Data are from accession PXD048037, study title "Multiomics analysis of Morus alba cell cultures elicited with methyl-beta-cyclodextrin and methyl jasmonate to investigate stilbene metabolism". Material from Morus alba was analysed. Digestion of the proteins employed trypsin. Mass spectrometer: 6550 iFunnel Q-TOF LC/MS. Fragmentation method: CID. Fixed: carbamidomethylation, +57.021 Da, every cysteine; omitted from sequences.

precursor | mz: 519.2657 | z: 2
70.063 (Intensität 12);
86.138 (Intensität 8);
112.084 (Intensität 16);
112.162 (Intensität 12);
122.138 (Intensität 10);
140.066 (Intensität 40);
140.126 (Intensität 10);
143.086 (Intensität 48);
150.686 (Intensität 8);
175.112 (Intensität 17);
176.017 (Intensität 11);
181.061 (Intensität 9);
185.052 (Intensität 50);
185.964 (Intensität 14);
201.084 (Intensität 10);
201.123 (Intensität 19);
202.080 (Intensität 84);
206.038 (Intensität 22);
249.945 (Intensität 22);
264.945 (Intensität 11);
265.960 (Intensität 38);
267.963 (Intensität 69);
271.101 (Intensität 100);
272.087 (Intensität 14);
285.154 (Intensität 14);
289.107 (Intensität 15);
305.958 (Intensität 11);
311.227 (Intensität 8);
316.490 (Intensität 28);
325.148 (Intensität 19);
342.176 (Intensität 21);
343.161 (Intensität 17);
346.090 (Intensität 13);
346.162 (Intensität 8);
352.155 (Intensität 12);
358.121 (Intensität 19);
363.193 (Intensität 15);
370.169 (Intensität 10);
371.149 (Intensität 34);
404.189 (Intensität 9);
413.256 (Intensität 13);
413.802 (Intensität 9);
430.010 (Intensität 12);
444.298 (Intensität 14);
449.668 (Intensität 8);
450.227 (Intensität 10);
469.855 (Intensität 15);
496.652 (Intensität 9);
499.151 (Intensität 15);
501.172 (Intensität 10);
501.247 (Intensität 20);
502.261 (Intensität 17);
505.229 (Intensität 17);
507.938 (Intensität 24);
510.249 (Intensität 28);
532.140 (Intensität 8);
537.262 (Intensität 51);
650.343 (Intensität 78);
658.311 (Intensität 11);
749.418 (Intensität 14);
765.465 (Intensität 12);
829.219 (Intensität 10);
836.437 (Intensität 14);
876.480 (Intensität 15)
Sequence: SNSVLSSTSR
Posterior probability: 0.99
Modified residues: none
Precursor error: +1.9 ppm
Matched intensity: 39%
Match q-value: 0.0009
Measured neutral mass: 1036.517 Da
Order not fixed by the main ion series: S1-N2, T8-R10
Assignments: 363.193: y3, 450.227: y4, 537.262: y5, 650.343: y6, 749.418: y7, 836.437: y8, 202.080: b2, 289.107: b3, 185.052: b2-NH3, 271.101: b3-H2O, 272.087: b3-NH3, 370.169: b4-H2O, 371.149: b4-NH3, 658.311: b7-NH3, 510.249: prec-H2O++